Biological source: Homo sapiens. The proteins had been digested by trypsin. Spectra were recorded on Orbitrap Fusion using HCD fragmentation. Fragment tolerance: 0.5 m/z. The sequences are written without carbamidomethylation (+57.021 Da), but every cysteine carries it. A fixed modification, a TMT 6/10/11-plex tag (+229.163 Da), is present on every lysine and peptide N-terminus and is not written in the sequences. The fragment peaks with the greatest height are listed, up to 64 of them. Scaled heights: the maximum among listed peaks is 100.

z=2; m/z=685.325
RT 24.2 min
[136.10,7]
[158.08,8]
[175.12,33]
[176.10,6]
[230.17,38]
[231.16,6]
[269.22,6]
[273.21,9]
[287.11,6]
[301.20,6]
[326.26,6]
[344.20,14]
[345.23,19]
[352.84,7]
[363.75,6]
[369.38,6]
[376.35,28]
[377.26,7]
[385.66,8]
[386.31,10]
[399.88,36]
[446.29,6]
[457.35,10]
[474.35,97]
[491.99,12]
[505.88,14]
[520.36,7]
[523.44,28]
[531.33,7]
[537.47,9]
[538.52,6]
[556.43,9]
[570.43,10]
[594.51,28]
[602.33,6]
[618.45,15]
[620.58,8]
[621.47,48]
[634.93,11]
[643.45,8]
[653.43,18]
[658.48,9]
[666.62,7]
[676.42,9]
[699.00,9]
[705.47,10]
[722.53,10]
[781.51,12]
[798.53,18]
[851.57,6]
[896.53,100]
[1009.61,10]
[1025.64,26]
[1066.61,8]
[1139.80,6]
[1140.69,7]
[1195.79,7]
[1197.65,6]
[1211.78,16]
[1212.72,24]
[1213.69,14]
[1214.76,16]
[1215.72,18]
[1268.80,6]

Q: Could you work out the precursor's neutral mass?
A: Evaluating 2 × (m/z − 1.00728) gives 1368.635 Da.

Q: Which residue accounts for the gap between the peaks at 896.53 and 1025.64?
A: Measured gap 129.11 versus residue mass 129.04: a match to glutamate (E).

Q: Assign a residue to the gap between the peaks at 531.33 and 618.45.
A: Gap 87.12: serine (S), residue mass 87.03.

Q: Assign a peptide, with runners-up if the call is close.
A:
1. DEGSYDLGER, 0.99

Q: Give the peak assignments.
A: {"136.10": "immonium Y", "175.12": "y1", "344.20": "y3-NH3", "345.23": "b1", "446.29": "a2", "457.35": "y4-NH3 or b2-NH3", "474.35": "y4 or b2", "531.33": "b3", "618.45": "b4", "676.42": "precursor-H2O^2+", "781.51": "b5", "896.53": "y8", "1009.61": "b7", "1025.64": "y9", "1066.61": "b8", "1195.79": "b9"}

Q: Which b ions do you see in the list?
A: b1, b3, b4, b5, b7, b8 and b9.

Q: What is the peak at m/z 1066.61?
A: m/z 1066.61 is identified as b8, representing the first 8 residues (DEGSYDLG), charge 1+.

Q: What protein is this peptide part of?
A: Syndecan-2 (SDC2, P34741), residues 175 to 184.